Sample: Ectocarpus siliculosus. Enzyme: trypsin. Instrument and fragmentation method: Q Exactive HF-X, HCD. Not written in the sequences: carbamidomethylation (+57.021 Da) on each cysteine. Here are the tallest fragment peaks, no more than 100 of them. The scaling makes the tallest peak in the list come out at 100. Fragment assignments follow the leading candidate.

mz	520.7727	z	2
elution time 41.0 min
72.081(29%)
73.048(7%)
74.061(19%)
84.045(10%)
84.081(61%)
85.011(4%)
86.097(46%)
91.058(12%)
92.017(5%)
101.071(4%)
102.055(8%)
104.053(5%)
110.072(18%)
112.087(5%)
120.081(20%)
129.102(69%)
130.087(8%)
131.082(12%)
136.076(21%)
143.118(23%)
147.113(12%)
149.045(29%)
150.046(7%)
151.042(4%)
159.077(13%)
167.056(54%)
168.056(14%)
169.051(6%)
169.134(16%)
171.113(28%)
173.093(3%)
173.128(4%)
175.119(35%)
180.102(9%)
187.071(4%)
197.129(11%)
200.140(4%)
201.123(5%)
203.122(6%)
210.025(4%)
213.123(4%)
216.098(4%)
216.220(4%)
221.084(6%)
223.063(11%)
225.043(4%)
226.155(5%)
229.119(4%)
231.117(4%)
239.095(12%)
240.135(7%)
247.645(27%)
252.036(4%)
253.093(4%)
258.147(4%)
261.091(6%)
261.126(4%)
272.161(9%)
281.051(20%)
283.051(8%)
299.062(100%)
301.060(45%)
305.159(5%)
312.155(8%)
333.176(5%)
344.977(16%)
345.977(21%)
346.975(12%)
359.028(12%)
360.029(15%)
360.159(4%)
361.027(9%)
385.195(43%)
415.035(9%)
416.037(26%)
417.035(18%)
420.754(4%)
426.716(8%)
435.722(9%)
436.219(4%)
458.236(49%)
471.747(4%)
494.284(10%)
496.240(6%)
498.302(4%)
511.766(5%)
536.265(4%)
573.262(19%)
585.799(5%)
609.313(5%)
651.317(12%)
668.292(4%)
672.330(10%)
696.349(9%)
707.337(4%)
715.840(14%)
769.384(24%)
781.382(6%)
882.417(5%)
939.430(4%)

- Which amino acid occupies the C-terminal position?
  R, that is, arginine.

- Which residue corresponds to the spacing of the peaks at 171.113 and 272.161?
  Gap of 101.048 observed, consistent with residue mass 101.048 for threonine (T).

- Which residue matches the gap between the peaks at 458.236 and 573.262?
  Delta = 115.026; match: aspartate (D) (residue mass 115.027).

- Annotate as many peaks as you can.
  y1 +R 175.12, y4 +PAD 458.24, y5 +D 573.26, y6 +V 672.33, y7 +P 769.38, y7²⁺ 385.20, y8²⁺ +T 435.72, b2 +GL 171.11, b3 +T 272.16, y8-H2O²⁺ 426.72, a2 143.12, precursor-H2O²⁺ 511.77, PVD internal 312.16, imm(V) 72.08, imm(T) 74.06, imm(L/I) 86.10, imm(R-NH3) 112.09

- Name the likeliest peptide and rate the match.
  #1 GLTPVDPADR	0.99

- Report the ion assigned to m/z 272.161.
  Peak at m/z 272.161, assigned b3: the first 3 residues (GLT), charge 1+.

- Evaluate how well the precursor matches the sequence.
  Since the calculated m/z is 520.7722, the error works out to +1.0 ppm.

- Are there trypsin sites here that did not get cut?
  None were missed.

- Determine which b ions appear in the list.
  b2 and b3.